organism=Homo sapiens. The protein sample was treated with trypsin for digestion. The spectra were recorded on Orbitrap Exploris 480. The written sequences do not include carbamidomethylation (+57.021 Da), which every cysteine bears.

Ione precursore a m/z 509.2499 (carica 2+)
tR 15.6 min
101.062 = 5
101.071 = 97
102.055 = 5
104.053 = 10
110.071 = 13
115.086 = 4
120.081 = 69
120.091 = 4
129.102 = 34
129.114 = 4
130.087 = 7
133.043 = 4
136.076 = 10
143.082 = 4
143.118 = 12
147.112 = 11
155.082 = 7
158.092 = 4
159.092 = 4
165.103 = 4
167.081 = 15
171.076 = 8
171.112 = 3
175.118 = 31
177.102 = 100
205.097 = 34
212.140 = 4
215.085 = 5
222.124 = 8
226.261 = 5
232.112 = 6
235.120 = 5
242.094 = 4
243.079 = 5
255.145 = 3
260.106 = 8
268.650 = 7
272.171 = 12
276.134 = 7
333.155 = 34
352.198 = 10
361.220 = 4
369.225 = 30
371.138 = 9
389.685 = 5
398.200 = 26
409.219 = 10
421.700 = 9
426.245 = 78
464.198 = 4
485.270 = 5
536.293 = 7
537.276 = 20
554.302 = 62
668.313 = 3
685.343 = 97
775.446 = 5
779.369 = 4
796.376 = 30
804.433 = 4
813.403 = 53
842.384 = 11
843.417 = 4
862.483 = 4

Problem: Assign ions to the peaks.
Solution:
175.118,y1+
272.171,y2+
369.225,y3+
426.245,y4+
554.302,y5+
685.343,y6+
813.403,y7+
205.097,b2+
333.155,b3+
464.198,b4+
158.092,y1-NH3+
255.145,y2-NH3+
352.198,y3-NH3+
409.219,y4-NH3+
537.276,y5-NH3+
668.313,y6-NH3+
796.376,y7-NH3+
177.102,a2+
155.082,GP internal
232.112,QM-CO internal
260.106,QM internal
276.134,FQ internal
101.071,immonium Q
104.053,immonium M
120.081,immonium F
129.114,immonium R

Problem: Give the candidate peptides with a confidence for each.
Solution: GFQMQGPPR
Confidence: 0.99